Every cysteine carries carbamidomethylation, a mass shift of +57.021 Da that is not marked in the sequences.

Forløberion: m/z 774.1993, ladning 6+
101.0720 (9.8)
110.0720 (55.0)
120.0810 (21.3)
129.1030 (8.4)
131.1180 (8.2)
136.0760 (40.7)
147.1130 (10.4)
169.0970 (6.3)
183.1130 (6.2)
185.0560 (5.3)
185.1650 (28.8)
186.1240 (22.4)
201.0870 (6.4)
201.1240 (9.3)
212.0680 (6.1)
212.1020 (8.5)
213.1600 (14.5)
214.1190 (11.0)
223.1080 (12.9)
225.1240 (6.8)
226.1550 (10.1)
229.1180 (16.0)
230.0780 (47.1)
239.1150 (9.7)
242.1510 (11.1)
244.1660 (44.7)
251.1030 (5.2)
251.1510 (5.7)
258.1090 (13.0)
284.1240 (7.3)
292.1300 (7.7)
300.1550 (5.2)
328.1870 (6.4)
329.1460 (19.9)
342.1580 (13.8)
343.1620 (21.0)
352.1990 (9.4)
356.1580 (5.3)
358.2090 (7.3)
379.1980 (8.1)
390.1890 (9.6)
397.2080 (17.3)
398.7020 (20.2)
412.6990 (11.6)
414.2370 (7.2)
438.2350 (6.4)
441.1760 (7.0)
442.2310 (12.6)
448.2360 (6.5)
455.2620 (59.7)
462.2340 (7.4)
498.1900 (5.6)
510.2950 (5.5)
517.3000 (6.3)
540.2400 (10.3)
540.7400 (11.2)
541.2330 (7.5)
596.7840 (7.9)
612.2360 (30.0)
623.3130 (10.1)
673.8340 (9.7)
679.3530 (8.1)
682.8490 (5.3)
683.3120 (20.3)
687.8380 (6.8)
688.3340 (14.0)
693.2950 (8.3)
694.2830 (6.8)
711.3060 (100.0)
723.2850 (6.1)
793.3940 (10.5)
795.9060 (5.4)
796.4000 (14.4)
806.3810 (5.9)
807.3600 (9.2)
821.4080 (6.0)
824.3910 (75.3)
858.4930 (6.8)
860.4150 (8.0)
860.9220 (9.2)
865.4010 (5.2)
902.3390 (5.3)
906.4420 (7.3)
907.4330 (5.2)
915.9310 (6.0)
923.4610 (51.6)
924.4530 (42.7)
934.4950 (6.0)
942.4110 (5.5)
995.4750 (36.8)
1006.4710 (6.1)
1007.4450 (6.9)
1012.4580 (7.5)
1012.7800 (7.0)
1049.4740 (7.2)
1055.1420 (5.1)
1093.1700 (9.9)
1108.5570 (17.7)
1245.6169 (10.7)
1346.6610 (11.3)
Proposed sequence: STDHGNVLVLDNVIQCTERDEFSYQEMITHLAMNSHPNPK
Posterior probability: 0.99
Mods: only the fixed ones
Monoisotopic mass: 4639.1530 Da
Intensity explained: 76%
Bond coverage: 21 of 39
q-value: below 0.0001
From protein: Spermidine synthase (spe-3, Q9Y8H7)
Location: 49-88
Order not fixed by the main ion series: S1-H4, L10-V13, C16-Q25, M27-I28, A32-M33, S35-H36
Fragment annotation: 101.0720 (Q immonium), 110.0720 (H immonium), 120.0810 (F immonium), 129.1030 (y1-H2O), 136.0760 (Y immonium), 147.1130 (y1), 185.1650 (VL-CO internal), 186.1240 (NV-CO internal), 201.1240 (LD-CO internal), 212.1020 (PN internal), 213.1600 (VL internal), 214.1190 (NV internal), 223.1080 (SY-CO internal), 226.1550 (y2-H2O), 229.1180 (LD internal), 230.0780 (DN internal), 239.1150 (TH internal), 242.1510 (IQ internal), 244.1660 (y2), 251.1030 (SY internal), 251.1510 (HL internal), 258.1090 (QE internal), 292.1300 (YQ internal), 328.1870 (VLD internal), 329.1460 (DNV internal), 343.1620 (LDN internal), 352.1990 (ITH internal), 356.1580 (b7++), 358.2090 (y3), 412.6990 (b8++), 438.2350 (y4-NH3), 441.1760 (b4), 442.2310 (VLDN internal), 455.2620 (y4), 462.2340 (b9++), 498.1900 (b5), 612.2360 (b6), 623.3130 (y11++), 673.8340 (y12++), 679.3530 (y6), 682.8490 (b13++), 683.3120 (a7), 693.2950 (b7-H2O), 694.2830 (b7-NH3), 711.3060 (b7), 793.3940 (y7), 795.9060 (y14++), 796.4000 (a8), 806.3810 (b8-H2O), 807.3600 (b8-NH3), 824.3910 (b8), 860.4150 (y15++), 860.9220 (y15++ isotope), 906.4420 (b9-NH3), 915.9310 (y16-NH3++), 923.4610 (b9), 995.4750 (y9), 1012.4580 (y25+++), 1055.1420 (y26+++), 1108.5570 (y10), 1245.6169 (y11), 1346.6610 (y12)

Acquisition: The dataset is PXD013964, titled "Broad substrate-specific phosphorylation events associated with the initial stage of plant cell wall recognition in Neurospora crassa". Sample origin: Neurospora crassa. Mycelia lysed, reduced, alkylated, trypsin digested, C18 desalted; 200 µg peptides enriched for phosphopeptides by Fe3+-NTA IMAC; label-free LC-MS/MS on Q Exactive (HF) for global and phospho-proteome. Sample conditions: strain: FGSC 2489; genotype: wild type; medium: Vogel's salts, pre-grown on 2% sucrose; treatment: D-galacturonic acid + L-rhamnose; dose: 1 mM each; time: 2 minute. The peptides result from digestion with trypsin.